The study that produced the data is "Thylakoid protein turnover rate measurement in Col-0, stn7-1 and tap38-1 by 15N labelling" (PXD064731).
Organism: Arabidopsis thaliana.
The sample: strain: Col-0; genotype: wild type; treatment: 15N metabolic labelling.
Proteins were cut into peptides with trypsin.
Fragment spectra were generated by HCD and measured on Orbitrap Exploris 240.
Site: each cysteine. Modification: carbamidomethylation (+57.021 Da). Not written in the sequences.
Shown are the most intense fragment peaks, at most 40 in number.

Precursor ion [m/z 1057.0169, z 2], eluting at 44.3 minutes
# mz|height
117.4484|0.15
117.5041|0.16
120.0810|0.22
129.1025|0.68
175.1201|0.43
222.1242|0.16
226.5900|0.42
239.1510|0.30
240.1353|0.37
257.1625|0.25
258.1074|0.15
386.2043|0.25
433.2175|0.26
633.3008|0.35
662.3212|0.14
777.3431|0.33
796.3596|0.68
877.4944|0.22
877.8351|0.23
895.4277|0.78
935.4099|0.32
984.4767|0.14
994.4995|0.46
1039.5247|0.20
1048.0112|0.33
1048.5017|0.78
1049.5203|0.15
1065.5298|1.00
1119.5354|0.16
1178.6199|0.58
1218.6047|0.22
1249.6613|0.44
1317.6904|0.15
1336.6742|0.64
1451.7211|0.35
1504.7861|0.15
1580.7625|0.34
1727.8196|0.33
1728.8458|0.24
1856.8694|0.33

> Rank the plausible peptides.
KQEFEDSAIAVVYAENSGR
Probability: 0.99
Not ruled out: nothing close

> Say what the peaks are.
120.0810	imm(F)
175.1201	y1
239.1510	b2-H2O
240.1353	b2-NH3
257.1625	b2
258.1074	internal-QE
386.2043	b3
433.2175	y4
633.3008	y6
662.3212	b5
777.3431	b6
796.3596	y7
895.4277	y8
935.4099	b8
994.4995	y9
1048.0112	precursor-H2O²⁺
1048.5017	b9
1065.5298	y10
1119.5354	b10
1178.6199	y11
1218.6047	b11
1249.6613	y12
1317.6904	b12
1336.6742	y13
1451.7211	y14
1580.7625	y15
1727.8196	y16
1856.8694	y17

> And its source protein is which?
Translocase of chloroplast 33, chloroplastic (TOC33, O23680), residues 194 to 212; number of other genes with the same peptide: 2.